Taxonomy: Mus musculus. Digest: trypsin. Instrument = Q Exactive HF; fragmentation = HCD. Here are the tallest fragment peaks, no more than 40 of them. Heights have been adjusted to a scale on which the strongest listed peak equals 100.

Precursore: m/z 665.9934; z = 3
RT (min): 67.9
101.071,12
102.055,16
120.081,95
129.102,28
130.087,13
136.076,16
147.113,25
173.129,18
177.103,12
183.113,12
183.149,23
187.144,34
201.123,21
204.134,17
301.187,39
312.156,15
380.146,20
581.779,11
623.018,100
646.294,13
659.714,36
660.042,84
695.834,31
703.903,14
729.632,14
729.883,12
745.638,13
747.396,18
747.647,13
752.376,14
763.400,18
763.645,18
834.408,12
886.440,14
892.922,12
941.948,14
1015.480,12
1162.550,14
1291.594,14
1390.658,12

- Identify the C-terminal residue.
  The residue is lysine (K).

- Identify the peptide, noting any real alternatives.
  ISEYIVEFEGNREEPGK
Estimated confidence: firm, 99%

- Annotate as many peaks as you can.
  102.055 [E immonium], 120.081 [F immonium], 129.102 [y1-H2O], 130.087 [y1-NH3], 136.076 [Y immonium], 147.113 [y1], 173.129 [a2], 183.113 [b2-H2O], 201.123 [b2], 204.134 [y2], 301.187 [y3], 312.156 [b3-H2O], 380.146 [internal SEY], 581.779 [y10 2+], 646.294 [y11 2+], 695.834 [y12 2+], 752.376 [y13 2+], 886.440 [y8], 941.948 [y16 2+], 1015.480 [y9], 1162.550 [y10], 1291.594 [y11], 1390.658 [y12]